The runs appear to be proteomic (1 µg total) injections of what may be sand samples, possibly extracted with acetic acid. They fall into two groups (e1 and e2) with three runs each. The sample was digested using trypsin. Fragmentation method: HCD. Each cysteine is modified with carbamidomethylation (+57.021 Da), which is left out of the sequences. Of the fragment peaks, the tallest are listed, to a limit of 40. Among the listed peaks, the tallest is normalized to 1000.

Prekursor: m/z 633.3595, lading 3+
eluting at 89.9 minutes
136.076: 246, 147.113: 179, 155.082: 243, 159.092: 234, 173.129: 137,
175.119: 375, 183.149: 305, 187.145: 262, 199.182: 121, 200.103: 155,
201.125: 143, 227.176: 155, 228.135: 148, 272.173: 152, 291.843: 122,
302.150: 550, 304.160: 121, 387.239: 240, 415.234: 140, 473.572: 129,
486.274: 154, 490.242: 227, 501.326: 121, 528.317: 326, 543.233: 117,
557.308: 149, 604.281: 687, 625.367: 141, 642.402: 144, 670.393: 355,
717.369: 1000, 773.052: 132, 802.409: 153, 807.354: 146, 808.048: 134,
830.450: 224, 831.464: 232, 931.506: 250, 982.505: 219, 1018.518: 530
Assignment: GPFLIAAPLSTIINWER
Probability: 99%
PTMs: none
Molecular formula: C90H140N22O23
Mass error: +5.5 ppm
Intensity explained: 66%
Bonds covered: 13 of 16
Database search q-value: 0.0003
Ions assigned: 717.369 [y5]; 604.281 [y4]; 302.150 [b3]; 1018.518 [y8]; 175.119 [y1]; 670.393 [b7]; 528.317 [b5]; 931.506 [y7]; 155.082 [b2]; 387.239 [a4]; 159.092 [immonium W]; 490.242 [y3]; 830.450 [y6]; 227.176 [internal LI]; 557.308 [y9-H2O^2+]; 228.135 [internal IN]; 201.125 [internal LS]; 415.234 [b4]; 173.129 [internal LS-CO]; 304.160 [y2]; 199.182 [internal LI-CO]